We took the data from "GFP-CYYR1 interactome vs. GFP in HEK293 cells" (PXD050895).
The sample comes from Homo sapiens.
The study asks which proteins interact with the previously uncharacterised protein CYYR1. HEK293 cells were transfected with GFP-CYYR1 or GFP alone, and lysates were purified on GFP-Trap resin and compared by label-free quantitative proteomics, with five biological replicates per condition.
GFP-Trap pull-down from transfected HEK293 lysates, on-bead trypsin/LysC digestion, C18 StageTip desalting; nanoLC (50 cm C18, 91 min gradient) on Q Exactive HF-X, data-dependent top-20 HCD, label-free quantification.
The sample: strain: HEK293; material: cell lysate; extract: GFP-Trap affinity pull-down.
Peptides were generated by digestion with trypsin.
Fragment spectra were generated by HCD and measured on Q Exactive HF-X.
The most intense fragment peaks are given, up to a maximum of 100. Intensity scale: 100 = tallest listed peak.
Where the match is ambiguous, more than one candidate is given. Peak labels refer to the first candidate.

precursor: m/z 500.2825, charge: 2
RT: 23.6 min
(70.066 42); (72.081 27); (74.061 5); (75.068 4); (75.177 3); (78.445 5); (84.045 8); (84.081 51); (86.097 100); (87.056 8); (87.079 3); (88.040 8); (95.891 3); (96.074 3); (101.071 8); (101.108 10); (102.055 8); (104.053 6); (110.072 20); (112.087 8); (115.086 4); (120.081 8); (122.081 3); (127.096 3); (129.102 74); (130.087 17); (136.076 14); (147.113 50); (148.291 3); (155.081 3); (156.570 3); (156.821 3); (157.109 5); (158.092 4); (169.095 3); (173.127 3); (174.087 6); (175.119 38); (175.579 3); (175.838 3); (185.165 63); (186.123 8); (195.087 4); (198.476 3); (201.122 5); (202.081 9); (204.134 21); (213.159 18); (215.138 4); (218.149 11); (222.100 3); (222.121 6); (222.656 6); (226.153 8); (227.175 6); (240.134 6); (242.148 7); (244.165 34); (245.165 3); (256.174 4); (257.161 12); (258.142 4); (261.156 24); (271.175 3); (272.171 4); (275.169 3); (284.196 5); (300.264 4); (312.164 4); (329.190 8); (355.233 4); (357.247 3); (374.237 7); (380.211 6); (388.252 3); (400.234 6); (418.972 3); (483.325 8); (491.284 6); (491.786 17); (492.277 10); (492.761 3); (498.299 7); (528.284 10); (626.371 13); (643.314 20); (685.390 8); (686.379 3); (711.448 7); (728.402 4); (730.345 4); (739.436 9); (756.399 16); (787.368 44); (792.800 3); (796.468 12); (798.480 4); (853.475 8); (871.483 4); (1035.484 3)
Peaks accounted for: 147.113 y1 +K | 244.165 y2 +P | 357.247 y3 +I | 685.390 y6 +GRD | 798.480 y7 +I | 202.081 b2 +NS | 528.284 b5 +IGR | 643.314 b6 +D | 756.399 b7 +I | 129.102 y1-H2O | 130.087 y1-NH3 | 226.153 y2-H2O | 87.056 a1 | 174.087 a2 | 728.402 a7 | 491.284 precursor-H2O++ | 240.134 int SIG-H2O | 258.142 int SIG | 70.066 P immonium | 84.081 K-NH3 immonium | 86.097 L/I immonium | 88.040 D immonium | 101.108 K immonium | 112.087 R-NH3 immonium
Ranking: {"NSIGRDIPK": "99%"}
Modified residues: none; Chemical formula: C42H74N14O14; Mass error: -0.4 ppm; Bonds covered: 6 of 8; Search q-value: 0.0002; Source protein: Large ribosomal subunit protein uL1m (MRPL1, Q9BYD6); Position in protein: 224-232
Probably mixed in: RVIEQLGGK (2+, m/z 500.30): 204.134 y2 | 256.174 b2 | 261.156 y3 | 374.237 y4 | 498.299 b4 | 796.468 b7